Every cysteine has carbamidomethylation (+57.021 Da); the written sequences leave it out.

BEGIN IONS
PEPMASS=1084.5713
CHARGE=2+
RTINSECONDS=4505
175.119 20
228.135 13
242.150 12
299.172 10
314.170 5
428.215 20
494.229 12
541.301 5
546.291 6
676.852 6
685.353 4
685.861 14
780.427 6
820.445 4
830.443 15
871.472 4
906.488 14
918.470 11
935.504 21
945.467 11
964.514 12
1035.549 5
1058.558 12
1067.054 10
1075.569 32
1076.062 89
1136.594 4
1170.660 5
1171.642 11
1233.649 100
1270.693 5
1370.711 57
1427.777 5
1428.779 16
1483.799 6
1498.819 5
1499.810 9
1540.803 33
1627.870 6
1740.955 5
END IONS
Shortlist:
1. QLDATVGIHPTAAEEFVTLR - secure, 99%
Modified residues: none
Chemical formula: C96H154N26O31
Precursor error: +0.3 ppm
Explained intensity: 74%
Backbone bonds with an ion: 12 of 19
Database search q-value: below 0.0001
From protein: Glutathione reductase (gor, Q1D9Y5)
Position in protein: 429-448
Species: Myxococcus xanthus
Neutral mass: 2167.128 Da
Fragment annotation: 1233.649 is y11, 1076.062 is precursor-NH3²⁺, 1370.711 is y12, 1540.803 is y14, 1075.569 is precursor-H2O²⁺, 935.504 is b9, 428.215 is b4, 175.119 is y1, 685.861 is y12²⁺, 906.488 is y17²⁺, 964.514 is y8, 242.150 is b2, 918.470 is b9-NH3, 780.427 is b8-H2O, 676.852 is y12-H2O²⁺, 1483.799 is y13, 1035.549 is y9, 1740.955 is y16, 820.445 is y15²⁺, 685.353 is b7, 1136.594 is y10

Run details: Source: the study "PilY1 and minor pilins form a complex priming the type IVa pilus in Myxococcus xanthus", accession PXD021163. Sample species: Myxococcus xanthus DK 1622. Sample conditions: strain: DK1622 derivative. Protein digestion was performed with trypsin. Measured on Q Exactive.